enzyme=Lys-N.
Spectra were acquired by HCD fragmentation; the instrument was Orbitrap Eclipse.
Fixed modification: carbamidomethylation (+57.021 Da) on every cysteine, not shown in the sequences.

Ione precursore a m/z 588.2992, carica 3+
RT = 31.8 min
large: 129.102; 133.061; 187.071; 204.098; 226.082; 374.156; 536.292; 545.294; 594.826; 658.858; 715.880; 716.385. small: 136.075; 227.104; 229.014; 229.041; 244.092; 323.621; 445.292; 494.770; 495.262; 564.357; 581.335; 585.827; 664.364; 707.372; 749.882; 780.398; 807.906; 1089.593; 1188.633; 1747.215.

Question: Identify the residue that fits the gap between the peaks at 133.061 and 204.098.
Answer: The residue mass of alanine (A) is 71.037, which matches the gap of 71.037.

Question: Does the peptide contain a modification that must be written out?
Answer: None to report.

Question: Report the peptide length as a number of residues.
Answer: Residues: 16.

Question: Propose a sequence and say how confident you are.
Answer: KVKAHYGGFTVQNEAN
Estimated confidence: very high

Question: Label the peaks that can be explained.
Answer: 133.061 is y1+ | 136.075 is Imm-Y | 187.071 is y2-NH3+ | 204.098 is y2+ | 226.082 is NE-H2O internal | 244.092 is NE internal | 494.770 is b9++ | 536.292 is b10-H2O++ | 545.294 is b10++ | 564.357 is b5+ | 585.827 is b11-H2O++ | 594.826 is b11++ | 658.858 is b12++ | 707.372 is b13-NH3++ | 715.880 is b13++ | 716.385 is b13++ isotope | 780.398 is b14++ | 1089.593 is b10+ | 1188.633 is b11+

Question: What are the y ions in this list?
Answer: y1 and y2.

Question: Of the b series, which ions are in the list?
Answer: b5, b9, b10, b11, b12, b13 and b14.

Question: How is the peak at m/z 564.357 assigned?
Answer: The ion b5+ accounts for m/z 564.357: the first 5 residues (KVKAH), charge 1+.

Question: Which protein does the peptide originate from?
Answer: Fibrinogen beta chain (FGB, P02675), residues 351 to 366.